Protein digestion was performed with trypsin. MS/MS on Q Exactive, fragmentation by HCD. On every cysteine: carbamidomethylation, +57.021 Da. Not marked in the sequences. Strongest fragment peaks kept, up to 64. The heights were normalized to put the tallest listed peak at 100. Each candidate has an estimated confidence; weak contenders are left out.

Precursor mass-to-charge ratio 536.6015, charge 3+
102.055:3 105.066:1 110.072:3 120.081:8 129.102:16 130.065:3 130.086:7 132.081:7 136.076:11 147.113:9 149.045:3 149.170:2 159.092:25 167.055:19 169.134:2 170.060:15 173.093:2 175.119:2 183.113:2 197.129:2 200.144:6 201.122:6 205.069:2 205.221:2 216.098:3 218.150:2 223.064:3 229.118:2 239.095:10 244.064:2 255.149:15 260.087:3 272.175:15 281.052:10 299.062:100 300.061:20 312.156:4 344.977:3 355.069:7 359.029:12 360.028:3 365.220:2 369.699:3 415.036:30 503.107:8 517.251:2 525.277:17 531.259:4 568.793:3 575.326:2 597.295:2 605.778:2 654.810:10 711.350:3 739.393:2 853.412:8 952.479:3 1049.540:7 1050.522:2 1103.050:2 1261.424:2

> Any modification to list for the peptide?
No reportable modification.

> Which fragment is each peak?
mz,ion
147.113,y1
575.326,y4
369.699,y5^2
853.412,y6
952.479,y7
1049.540,y8
525.277,y8^2
568.793,y9^2
597.295,y10^2
654.810,y11^2
711.350,y12^2
129.102,y1-H2O
130.086,y1-NH3
272.175,a2
260.087,DGS internal
136.076,imm Y
159.092,imm W

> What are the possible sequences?
WLDGSPVDYKNWK, very strong, 99%